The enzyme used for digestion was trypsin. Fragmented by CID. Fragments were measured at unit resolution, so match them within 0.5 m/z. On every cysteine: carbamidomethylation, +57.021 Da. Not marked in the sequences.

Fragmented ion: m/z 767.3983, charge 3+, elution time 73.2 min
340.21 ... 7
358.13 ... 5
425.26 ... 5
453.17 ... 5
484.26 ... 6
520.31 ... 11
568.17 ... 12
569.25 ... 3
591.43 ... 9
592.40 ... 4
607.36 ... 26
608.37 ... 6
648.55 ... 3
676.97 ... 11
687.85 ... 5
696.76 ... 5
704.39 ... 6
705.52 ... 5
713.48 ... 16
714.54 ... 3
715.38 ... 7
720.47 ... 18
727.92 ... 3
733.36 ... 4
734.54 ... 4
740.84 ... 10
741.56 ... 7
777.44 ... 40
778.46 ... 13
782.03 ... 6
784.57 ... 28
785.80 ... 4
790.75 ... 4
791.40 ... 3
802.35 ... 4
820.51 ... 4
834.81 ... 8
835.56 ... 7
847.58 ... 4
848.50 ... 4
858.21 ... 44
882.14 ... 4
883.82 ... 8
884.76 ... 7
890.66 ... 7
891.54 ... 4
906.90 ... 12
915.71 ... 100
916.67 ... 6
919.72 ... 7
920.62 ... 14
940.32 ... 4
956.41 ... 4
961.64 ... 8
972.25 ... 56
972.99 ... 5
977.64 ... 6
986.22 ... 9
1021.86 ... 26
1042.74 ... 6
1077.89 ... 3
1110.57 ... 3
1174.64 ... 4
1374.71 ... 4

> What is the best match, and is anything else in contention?
EEVIDFSKPFMSLGISIM[Oxidation]IK - 99%

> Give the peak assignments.
y4 at 520.31 | y5 +S at 607.36 | y6 +I at 720.47 | y7 +G at 777.44 | y8 +L at 890.66 | y9 +S at 977.64 | y12^2 +PFM at 676.97 | y13^2 +K at 740.84 | y14^2 +S at 784.57 | y15^2 +F at 858.21 | y16^2 +D at 915.71 | y17^2 +I at 972.25 | y18^2 +V at 1021.86 | b3 +EEV at 358.13 | b6 +IDF at 733.36 | b7 +S at 820.51 | b15^2 at 847.58 | b3-18 at 340.21 | b4-18 at 453.17 | b5-18 at 568.17 | b6-18 at 715.38 | b7-18 at 802.35 | y16-17^2 or y16-18^2 at 906.90 | b5-18 M+1 at 569.25 | y5 M+1 at 608.37 | y7 M+1 at 778.46 | y8 M+1 at 891.54

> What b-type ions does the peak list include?
b3, b6, b7 and b15.

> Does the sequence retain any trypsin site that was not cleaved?
The peptide contains none.

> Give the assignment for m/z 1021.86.
The peak at m/z 1021.86 comes from y18^2, that is, the last 18 residues (VIDFSKPFMSLGISIMIK), charge 2+.

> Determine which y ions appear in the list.
y4, y5, y6, y7, y8, y9, y12, y13, y14, y15, y16, y17 and y18.